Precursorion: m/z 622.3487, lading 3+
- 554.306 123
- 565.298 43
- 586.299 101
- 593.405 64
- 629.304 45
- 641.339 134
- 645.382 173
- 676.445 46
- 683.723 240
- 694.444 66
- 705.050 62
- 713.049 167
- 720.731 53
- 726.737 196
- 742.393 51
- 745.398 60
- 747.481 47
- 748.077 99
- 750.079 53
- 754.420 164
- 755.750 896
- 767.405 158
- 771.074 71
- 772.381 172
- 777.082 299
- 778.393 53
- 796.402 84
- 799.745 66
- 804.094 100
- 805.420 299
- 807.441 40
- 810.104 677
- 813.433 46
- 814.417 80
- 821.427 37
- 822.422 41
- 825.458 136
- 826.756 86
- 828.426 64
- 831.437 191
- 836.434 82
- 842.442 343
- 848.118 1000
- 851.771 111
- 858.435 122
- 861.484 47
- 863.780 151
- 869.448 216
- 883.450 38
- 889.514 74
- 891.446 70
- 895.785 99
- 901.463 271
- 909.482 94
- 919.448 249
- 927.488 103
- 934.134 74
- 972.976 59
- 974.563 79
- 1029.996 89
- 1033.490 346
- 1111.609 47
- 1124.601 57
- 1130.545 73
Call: LFHLDSTLLALSPNAPR (confidence 90%)
PTMs: none | Molecular formula: C85H137N23O24 | Calculated mass: 1864.0207 Da | Cleavages seen: 6 of 16 | Source protein: Uncharacterized protein (BN1205_093810, B6KA45) | Species: Toxoplasma gondii | Order not fixed by the main ion series: L1-T7, P13-R17
Fragment assignments: [(754.420, "y7"), (825.458, "y8"), (641.339, "y6"), (554.306, "y5"), (927.488, "b8"), (909.482, "b8-H2O"), (796.402, "b7-H2O"), (814.417, "b7"), (1111.609, "b10"), (807.441, "y8-H2O")]

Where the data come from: Species listed for the study: Homo sapiens and Toxoplasma gondii RH. The sample: strain: RH AP2XII-1 mAID / AP2XI-2 mAID; material: infected human foreskin fibroblast cells; genotype: AP2XII-1 and AP2XI-2 conditional double knockdown (auxin-inducible degron); treatment: indole-3-acetic acid (AP2 depletion); time: 48 h; medium: DMEM with 10% fetal bovine serum. Digestion protease: trypsin. The mass spectrometer was Q Exactive HF.